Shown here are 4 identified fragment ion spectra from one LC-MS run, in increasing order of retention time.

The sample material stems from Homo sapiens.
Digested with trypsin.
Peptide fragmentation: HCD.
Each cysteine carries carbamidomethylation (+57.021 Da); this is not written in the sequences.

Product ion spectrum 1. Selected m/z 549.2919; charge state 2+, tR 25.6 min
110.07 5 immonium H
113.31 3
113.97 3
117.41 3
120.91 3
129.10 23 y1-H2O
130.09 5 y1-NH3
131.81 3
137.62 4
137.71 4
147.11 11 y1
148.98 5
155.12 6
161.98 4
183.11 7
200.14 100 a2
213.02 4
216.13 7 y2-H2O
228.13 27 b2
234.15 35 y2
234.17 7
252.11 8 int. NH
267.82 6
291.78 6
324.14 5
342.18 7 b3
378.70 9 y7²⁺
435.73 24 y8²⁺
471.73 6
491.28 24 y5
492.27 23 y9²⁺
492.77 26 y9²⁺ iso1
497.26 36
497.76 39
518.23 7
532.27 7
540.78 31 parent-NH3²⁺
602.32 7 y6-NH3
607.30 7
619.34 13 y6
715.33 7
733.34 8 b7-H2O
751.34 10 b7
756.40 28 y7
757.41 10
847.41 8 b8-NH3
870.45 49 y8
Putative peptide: NINHQGSLSK
Confidence in the match: very strong, 99%
Intensity explained: 72% | From protein: SH3 and cysteine-rich domain-containing protein (STAC, Q99469)

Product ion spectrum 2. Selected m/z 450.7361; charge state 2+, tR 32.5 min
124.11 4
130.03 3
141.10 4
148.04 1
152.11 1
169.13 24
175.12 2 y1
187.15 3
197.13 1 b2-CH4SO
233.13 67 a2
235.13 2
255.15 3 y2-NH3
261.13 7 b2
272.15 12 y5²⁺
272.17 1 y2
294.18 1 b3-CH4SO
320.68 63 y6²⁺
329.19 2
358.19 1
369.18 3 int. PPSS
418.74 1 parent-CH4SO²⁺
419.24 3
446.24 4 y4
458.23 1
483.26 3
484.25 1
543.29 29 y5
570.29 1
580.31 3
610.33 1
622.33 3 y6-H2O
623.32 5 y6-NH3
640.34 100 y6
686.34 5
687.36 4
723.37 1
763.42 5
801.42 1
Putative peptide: M[Oxidation]IPPSSPR
Confidence in the match: very strong, 99%
Intensity explained: 80% | From protein: SH3 and cysteine-rich domain-containing protein (STAC, Q99469)

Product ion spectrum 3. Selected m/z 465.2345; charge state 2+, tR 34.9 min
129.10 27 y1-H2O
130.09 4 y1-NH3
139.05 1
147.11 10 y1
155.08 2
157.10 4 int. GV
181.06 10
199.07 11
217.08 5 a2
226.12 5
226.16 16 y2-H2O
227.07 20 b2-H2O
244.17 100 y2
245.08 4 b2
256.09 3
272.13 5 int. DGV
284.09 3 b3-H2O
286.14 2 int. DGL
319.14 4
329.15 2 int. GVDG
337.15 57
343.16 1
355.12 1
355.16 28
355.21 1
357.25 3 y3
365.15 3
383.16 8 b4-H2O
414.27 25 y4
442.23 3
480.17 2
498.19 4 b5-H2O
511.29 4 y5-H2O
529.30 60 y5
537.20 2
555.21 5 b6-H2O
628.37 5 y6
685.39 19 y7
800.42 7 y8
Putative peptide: EDGVDGLPK
Confidence in the match: very strong, 99%
Intensity explained: 72% | From protein: SH3 and cysteine-rich domain-containing protein (STAC, Q99469)

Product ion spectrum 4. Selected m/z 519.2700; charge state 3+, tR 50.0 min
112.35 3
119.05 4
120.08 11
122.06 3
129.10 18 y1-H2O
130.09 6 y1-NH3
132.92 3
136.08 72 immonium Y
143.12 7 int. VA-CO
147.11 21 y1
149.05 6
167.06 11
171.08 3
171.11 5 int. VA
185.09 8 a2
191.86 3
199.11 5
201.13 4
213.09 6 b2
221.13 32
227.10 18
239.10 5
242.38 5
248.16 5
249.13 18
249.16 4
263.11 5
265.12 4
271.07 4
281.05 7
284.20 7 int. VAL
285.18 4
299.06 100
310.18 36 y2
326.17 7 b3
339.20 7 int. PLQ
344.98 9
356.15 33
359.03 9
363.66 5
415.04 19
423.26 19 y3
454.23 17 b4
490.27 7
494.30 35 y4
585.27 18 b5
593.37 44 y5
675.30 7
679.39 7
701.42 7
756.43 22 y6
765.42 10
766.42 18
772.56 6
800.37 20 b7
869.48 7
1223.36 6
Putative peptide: DPLQMNTYVALYK
Confidence in the match: very strong, 99%
Intensity explained: 47% | From protein: SH3 and cysteine-rich domain-containing protein (STAC, Q99469)